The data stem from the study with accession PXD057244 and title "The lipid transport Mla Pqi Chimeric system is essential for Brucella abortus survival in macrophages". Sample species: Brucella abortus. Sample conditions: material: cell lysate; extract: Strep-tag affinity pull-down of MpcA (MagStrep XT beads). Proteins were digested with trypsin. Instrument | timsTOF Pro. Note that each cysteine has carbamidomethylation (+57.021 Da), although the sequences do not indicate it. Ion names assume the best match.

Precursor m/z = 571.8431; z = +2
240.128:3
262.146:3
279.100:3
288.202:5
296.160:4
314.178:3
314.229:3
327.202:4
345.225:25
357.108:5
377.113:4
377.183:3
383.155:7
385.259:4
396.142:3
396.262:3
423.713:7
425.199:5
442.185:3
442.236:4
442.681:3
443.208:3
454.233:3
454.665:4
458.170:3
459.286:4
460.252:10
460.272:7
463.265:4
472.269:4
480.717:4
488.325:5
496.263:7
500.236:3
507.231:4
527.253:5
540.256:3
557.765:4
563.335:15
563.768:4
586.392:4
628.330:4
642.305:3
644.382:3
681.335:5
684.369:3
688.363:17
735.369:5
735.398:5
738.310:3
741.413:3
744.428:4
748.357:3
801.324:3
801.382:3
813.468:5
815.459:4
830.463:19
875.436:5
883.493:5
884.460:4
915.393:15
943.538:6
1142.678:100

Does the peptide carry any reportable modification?
None.

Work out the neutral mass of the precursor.
M = (m/z − 1.00728) × 2 = 1141.672 Da.

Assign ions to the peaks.
463.27	y9-H2O++
472.27	y9++
540.26	b5-NH3+
563.34	precursor-NH3++
586.39	y6+
628.33	b6+
741.41	b7+
830.46	y8+
883.49	b9+
943.54	y9+
1142.68	precursor+

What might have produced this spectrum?
  KAIEDAIAALK: 99%

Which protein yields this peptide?
Chaperone protein DnaK (dnaK, Q57AD7), residues 558 to 568.